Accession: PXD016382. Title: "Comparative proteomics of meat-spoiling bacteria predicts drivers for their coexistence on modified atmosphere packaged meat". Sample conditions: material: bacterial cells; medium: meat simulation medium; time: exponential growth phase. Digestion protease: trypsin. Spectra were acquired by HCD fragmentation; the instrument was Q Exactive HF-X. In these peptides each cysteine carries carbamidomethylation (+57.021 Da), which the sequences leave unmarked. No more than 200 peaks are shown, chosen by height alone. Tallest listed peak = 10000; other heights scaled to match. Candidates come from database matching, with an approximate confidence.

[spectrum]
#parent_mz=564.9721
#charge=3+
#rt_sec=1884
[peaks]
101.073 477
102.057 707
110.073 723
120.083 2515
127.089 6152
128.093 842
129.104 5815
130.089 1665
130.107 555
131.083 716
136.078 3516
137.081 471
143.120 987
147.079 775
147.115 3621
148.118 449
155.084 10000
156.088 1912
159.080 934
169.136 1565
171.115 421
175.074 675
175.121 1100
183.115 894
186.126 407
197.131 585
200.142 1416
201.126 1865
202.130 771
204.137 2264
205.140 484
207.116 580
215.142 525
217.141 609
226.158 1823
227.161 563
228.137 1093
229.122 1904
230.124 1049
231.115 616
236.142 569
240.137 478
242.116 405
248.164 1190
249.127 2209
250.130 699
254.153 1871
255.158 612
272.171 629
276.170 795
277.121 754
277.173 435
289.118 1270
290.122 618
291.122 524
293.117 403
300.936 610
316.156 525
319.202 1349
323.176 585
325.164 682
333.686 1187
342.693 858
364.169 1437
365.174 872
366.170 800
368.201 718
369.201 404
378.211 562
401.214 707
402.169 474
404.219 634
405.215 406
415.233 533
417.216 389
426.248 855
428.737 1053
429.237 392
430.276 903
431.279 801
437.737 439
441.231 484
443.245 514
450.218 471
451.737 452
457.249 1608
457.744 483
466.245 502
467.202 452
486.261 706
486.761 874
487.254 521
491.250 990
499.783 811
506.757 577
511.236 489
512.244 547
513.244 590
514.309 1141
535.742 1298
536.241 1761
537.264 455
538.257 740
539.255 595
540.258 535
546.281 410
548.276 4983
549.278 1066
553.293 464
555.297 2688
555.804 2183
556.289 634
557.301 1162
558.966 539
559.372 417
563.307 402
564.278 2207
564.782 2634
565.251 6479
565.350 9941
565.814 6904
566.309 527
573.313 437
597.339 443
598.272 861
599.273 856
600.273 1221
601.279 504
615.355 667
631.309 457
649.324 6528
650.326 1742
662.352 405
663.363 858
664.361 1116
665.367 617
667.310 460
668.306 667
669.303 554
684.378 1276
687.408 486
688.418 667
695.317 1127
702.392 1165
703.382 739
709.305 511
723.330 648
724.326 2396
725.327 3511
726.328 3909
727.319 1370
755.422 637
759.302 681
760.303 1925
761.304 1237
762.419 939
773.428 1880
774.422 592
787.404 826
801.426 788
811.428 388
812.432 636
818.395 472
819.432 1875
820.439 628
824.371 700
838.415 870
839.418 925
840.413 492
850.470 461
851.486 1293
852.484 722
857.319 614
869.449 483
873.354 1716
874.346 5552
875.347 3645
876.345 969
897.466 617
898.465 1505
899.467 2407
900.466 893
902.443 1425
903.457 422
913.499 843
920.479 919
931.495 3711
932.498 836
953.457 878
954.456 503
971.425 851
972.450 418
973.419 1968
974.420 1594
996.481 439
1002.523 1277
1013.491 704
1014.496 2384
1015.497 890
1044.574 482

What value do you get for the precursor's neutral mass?
The calculation (m/z − 1.00728) × 3 returns 1691.894 Da.

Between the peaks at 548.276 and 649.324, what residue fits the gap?
A gap of 101.048 fits threonine (T), residue mass 101.048.

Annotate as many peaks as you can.
147.12 y1 +K, 248.16 y2 +T, 319.20 y3 +A, 491.25 y5 +GD, 548.28 y6 +G, 649.32 y7 +T, 325.16 y7(2+), 819.43 y9 +GL, 920.48 y10 +T, 186.13 b2 +KG, 415.23 b5 +TAG, 514.31 b6 +V, 615.36 b7 +T, 702.39 b8 +S, 773.43 b9 +A, 437.74 b10(2+) +T, 931.50 b11 +G, 1044.57 b12 +L, 129.10 y1-18, 130.09 y1-17, 631.31 y7-18, 316.16 y7-18(2+), 801.43 y9-18, 401.21 y9-18(2+), 451.74 y10-18(2+), 487.25 y11-18(2+), 597.34 b7-18, 684.38 b8-18, 342.69 b8-18(2+), 755.42 b9-18, 378.21 b9-18(2+), 428.74 b10-18(2+), 457.25 b11-18(2+), 558.97 p-18(3+), 228.14 internal AGV, 130.11 y1-18+i, 148.12 y1+i, 429.24 b10-18(2+)+i, 549.28 y6+i, 650.33 y7+i, 820.44 y9+i, 932.50 b11+i

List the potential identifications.
KGTAGVTSATGLTGGDATK, 99%

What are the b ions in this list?
b2, b5, b6, b7, b8, b9, b10, b11 and b12.

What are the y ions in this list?
y1, y2, y3, y5, y6, y7, y9 and y10.